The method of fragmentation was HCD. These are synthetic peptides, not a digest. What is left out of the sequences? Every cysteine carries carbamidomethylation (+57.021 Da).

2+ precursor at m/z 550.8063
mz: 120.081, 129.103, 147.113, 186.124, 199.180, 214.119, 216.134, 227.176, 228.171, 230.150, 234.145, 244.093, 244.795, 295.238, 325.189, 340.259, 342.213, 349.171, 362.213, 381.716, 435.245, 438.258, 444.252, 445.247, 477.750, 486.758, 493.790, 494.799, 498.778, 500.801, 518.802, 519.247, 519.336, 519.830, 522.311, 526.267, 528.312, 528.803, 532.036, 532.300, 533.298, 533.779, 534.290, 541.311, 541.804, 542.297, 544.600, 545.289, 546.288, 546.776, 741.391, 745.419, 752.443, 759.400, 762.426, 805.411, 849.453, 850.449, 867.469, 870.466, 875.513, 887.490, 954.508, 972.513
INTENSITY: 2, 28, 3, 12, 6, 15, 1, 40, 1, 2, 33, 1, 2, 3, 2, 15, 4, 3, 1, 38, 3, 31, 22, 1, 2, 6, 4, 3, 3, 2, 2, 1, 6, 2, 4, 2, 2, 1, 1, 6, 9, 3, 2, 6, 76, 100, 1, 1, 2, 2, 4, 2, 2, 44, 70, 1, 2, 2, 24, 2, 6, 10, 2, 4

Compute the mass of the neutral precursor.
First m/z − 1.00728, then × 2: 1099.598 Da.

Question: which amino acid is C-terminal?
The residue is lysine (K).

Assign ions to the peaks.
| m/z | ion |
|---|---|
| 147.113 | y(1) |
| 234.145 | y(2) |
| 349.171 | y(3) |
| 534.290 | y(5) |
| 759.400 | y(7) |
| 887.490 | y(8) |
| 444.252 | y(8)(2+) |
| 493.790 | y(9)(2+) |
| 214.119 | b(2) |
| 342.213 | b(3) |
| 752.443 | b(7) |
| 867.469 | b(8) |
| 954.508 | b(9) |
| 477.750 | b(9)(2+) |
| 129.103 | y(1)-H2O |
| 216.134 | y(2)-H2O |
| 741.391 | y(7)-H2O |
| 870.466 | y(8)-NH3 |
| 435.245 | y(8)-H2O(2+) |
| 325.189 | b(3)-NH3 |
| 849.453 | b(8)-H2O |
| 850.449 | b(8)-NH3 |
| 186.124 | a(2) |
| 541.804 | parent-H2O(2+) |
| 542.297 | parent-NH3(2+) |
| 228.171 | int. VK |

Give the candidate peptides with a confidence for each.
NVKPQGKDSK
Probability correct: 99%